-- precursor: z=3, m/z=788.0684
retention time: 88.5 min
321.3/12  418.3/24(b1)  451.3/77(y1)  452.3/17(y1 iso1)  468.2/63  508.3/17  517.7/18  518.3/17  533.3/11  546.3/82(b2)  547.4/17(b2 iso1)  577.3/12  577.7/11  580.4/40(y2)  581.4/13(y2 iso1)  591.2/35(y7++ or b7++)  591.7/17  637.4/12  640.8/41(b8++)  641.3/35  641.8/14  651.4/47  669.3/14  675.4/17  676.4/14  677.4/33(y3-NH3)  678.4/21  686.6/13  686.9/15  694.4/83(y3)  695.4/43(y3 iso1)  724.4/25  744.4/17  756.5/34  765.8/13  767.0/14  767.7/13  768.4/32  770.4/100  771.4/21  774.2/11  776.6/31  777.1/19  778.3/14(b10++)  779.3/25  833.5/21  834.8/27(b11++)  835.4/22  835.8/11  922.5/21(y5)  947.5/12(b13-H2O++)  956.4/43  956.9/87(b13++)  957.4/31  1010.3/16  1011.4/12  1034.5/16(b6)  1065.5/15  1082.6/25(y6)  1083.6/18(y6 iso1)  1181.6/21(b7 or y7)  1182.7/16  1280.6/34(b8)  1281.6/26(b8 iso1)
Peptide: [TMTpro]-IQPEDM[Oxidation]FVC[Carbamidomethyl]DINEK[TMTpro] 99%
Modified residues: a TMTpro tag on the N-terminus, oxidation on M6, carbamidomethylation on C9 and a TMTpro tag on K14; Formula: C90[13C]14H166N20[15N]4O33S2; Calculated mass: 2361.1842 Da; Precursor error: -0.3 ppm; Cleavages seen: 9 of 13; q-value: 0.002; Source protein: Methylthioribulose-1-phosphate dehydratase (APIP, Q96GX9); Residues: 68-81; Species: Homo sapiens; Residues whose order the peaks leave open: P3-M6, F7-V8

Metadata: The sample was obtained from Homo sapiens. Peptides were generated by digestion with trypsin. Precursor fragmentation: CID. Low-resolution MS/MS; allow 0.5 m/z on fragment masses.